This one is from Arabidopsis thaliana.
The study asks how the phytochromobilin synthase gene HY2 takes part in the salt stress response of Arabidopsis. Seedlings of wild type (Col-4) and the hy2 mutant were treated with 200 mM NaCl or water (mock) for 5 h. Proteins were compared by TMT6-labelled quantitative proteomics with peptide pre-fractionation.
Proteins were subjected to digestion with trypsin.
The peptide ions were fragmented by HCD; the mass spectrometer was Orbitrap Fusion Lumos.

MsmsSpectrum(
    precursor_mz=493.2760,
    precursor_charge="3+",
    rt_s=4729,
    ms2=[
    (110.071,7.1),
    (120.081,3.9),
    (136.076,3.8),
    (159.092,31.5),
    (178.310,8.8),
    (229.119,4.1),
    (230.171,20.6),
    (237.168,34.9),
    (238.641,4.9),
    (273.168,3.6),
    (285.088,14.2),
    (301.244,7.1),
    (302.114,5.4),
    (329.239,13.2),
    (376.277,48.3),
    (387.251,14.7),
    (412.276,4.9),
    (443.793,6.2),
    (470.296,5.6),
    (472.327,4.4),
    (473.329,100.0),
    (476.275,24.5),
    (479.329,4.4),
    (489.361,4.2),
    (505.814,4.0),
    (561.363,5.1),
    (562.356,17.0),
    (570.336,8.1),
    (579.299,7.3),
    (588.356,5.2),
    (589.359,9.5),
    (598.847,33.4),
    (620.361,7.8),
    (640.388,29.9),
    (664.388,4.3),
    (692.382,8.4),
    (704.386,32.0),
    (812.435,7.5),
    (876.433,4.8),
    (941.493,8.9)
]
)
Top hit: (tmt)-VM(ox)LDWDPK(tmt) (confidence 99%)
Molecular formula: C62[13C]8H110N12[15N]2O18S; Error: +0.6 ppm; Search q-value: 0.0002; Protein match: Small ribosomal subunit protein uS3y (RPS3B, Q9M339); Location: 188-195; Precursor neutral mass: 1476.806 Da; Residues whose order the peaks leave open: none
Peak labels: imm(W) = 159.092, int LD = 229.119, cleaved tag = 230.171, y2²⁺ = 237.168, a1 = 301.244, int DW = 302.114, b1 = 329.239, y1 = 376.277, b2-CH4SO = 412.276, y2 = 473.329, b2 = 476.275, a3 = 561.363, y3 = 588.356, b3 = 589.359, b4-CH4SO = 640.388, b4 = 704.386, b6-CH4SO = 941.493